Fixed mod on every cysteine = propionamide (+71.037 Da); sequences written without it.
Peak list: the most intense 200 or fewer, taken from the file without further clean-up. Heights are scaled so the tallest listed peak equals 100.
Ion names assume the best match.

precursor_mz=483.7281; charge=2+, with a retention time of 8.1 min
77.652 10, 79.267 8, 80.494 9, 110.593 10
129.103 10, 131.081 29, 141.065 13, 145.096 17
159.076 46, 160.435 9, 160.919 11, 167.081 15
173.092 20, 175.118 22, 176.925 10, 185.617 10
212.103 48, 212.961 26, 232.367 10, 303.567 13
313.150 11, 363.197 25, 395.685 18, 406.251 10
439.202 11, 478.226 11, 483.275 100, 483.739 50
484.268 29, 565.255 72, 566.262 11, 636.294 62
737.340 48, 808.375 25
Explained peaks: y1 +R at 175.118, y3 +ST at 363.197, y4 +D at 478.226, y5 +S at 565.255, y6 +A at 636.294, y7 +T at 737.340, y8 +A at 808.375, b2 +AS at 159.076, y8-H2O^2+ at 395.685, y9-H2O^2+ at 439.202, b2-H2O at 141.065, b3-H2O at 212.103, b4-H2O at 313.150, a2 at 131.081, int(AT-CO) at 145.096, int(AT) at 173.092, y5 M+1 at 566.262
First choice: ASATASDSTR, probability 99%
PTMs: none
Precursor error: +0.3 ppm
Share of listed intensity explained: 59%
Cleavages seen: 7 of 9
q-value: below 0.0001
Protein's organism: Bos taurus
Measured neutral mass: 965.442 Da

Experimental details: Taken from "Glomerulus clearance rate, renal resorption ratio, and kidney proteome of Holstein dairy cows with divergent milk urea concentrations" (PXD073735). Organism of origin: Bos taurus. Sample conditions: strain: German Holstein; material: kidney cortex and medulla; medium: total mixed ration, 15% crude protein. Protease: trypsin. Acquisition instrument: Q Exactive HF.